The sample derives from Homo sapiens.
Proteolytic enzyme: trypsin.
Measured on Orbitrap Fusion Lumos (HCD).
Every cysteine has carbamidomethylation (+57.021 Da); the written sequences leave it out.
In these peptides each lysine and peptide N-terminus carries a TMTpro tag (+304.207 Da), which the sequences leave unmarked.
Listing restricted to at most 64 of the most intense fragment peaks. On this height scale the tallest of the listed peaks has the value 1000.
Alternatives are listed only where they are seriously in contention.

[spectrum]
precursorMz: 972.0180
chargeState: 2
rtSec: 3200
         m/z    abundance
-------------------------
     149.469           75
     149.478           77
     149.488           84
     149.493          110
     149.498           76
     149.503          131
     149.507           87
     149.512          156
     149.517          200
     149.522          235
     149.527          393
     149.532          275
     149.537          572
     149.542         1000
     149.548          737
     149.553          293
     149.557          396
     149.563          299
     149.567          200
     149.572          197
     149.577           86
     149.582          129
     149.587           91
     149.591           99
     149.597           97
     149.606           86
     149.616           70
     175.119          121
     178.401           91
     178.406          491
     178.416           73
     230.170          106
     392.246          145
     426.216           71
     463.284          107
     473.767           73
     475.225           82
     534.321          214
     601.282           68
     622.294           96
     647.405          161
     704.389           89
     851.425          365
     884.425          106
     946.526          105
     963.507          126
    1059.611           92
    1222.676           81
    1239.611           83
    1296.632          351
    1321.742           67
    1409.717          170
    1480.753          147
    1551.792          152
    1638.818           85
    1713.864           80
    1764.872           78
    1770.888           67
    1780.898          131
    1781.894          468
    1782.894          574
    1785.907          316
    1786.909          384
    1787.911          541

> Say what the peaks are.
mz,ion
175.119,y1
475.225,y5
622.294,y6
884.425,y8
1239.611,y11
1296.632,y12
1409.717,y13
1480.753,y14
1551.792,y15
392.246,b1
463.284,b2
534.321,b3
647.405,b4
946.526,b7
1059.611,b8
1222.676,b9
1321.742,b10
963.507,precursor-NH3 2+

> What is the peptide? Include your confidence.
SAAIGNQLYVFGGGER (0.99)